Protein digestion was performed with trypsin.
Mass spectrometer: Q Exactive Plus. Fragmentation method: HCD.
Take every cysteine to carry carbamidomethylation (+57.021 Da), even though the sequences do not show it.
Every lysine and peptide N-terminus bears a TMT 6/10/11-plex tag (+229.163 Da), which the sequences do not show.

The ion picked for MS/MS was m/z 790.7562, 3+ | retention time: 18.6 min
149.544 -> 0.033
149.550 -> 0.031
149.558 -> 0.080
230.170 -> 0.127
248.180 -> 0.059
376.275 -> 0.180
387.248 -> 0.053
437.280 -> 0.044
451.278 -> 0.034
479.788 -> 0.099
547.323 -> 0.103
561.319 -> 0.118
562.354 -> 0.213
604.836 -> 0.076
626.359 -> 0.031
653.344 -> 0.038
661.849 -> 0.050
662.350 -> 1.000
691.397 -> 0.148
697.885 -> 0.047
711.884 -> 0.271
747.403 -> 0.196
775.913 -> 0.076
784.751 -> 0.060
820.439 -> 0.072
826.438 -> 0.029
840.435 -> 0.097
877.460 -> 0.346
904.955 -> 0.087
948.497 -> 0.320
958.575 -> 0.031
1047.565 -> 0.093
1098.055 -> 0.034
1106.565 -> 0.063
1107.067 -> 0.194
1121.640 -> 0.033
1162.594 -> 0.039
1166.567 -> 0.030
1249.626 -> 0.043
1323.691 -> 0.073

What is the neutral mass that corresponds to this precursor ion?
2369.247 Da, calculated as (m/z − 1.00728) × 3.

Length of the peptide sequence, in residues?
The peptide is 16 residues long.

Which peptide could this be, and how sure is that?
1) KGEGAGYSDVAGEEWK: high

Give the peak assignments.
376.275 y1 | 562.354 y2 | 691.397 y3 | 820.439 y4 | 877.460 y5 | 948.497 y6 | 1047.565 y7 | 1162.594 y8 | 1249.626 y9 | 387.248 b3++ | 451.278 b5++ | 958.575 b6 | 479.788 b6++ | 1121.640 b7 | 561.319 b7++ | 604.836 b8++ | 1323.691 b9 | 662.350 b9++ | 711.884 b10++ | 747.403 b11++ | 775.913 b12++ | 840.435 b13++ | 904.955 b14++ | 653.344 b9-H2O++ | 784.751 prec-H2O+++ | 230.170 cleaved tag

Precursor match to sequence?
The m/z should be 790.7563 in theory, so the error is -0.2 ppm.